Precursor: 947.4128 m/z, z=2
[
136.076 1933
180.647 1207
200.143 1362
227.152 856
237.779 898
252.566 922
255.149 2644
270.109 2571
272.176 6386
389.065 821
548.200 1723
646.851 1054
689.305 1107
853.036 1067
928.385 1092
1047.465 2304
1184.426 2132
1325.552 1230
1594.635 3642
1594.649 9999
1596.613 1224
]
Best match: WIPGDYDTQEYDYTK
How sure: 0.90
Modifications: none; Chemical formula: C87H116N18O30; Calculated monoisotopic mass: 1892.8105 Da; Precursor error: +0.3 ppm; Explained intensity: 59%
Fragment matches:
689.305  y5
1047.465  y8
1325.552  y10
1594.649  y13
272.176  a2
270.109  PGD internal
548.200  PGDYD internal
136.076  Y immonium

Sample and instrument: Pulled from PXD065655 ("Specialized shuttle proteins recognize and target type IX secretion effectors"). Species sampled: Flavobacterium johnsoniae. The sample: strain: CJ1827 (streptomycin-resistant derivative of ATCC 17061); material: cell lysate; medium: Casitone Yeast Extract (CYE); extract: anti-GFP co-immunoprecipitation after DSSO cross-linking. The proteins were cleaved with trypsin. The experiment used Q Exactive Plus as its mass spectrometer. The peak lists were processed by MaxQuant, which moves fragments of known charge to their 1+ m/z.